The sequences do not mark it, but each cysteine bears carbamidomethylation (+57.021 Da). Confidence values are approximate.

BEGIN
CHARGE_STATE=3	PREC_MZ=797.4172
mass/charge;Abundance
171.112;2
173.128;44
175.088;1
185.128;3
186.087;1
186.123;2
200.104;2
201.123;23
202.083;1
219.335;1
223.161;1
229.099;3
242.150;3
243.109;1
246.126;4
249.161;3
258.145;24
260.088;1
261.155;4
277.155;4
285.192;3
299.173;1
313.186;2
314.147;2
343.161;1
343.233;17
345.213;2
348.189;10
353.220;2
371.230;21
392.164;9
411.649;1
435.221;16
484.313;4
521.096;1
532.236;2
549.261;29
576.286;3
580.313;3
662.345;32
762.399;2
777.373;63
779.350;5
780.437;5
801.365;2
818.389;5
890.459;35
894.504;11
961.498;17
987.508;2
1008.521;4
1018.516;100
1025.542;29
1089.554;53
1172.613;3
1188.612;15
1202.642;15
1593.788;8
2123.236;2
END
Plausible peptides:
* TVGIIANQPMYLAGALDINSSNK 0.99
Mods: none; Molecular formula: C104H172N28O34S; Calculated monoisotopic mass: 2389.2311 Da; Precursor mass error: -0.6 ppm; Matched intensity: 93%; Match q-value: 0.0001; Protein match: Acetyl-CoA/ propionyl-CoA carboxylase, carboxyltransferase subunit (accB, A0A060HG54); Protein positions: 318-340; Residues whose order the peaks leave open: T1-V2, A6-Q8, N22-K23
Annotated peaks: y2 (261.155); y3 (348.189); y4 (435.221); y5 (549.261); y6 (662.345); y7 (777.373); y8 (890.459); y9 (961.498); y10 (1018.516); y11 (1089.554); y12 (1202.642); y15 (1593.788); b2 (201.123); b3 (258.145); b4 (371.230); b5 (484.313); b9 (894.504); b10 (1025.542); b11 (1188.612); y5-NH3 (532.236); b4-H2O (353.220); b10-NH3 (1008.521); a2 (173.128); a4 (343.233); int GI (171.112); int IA (185.128); int AN (186.087); int AGA (200.104); int NS (202.083); int PM (229.099); int LAG (242.150); int NQ (243.109); int YL-CO (249.161); int YL (277.155); int IAN (299.173); int LAGA (313.186); int ANQ (314.147); int DIN (343.161); int PMY (392.164); int PMYLA (576.286)

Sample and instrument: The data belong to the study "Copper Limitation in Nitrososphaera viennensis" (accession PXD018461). Sample organism: Nitrososphaera viennensis EN76. Sample details: strain: EN76; material: cells; treatment: copper limitation (TETA chelator); time: 13 days; extract: TRIzol protein extract. Protein digestion was performed with trypsin. Spectra were acquired on Q Exactive Plus. Peaks come from MaxQuant's processed lists, in which most multiply charged fragments are given as 1+.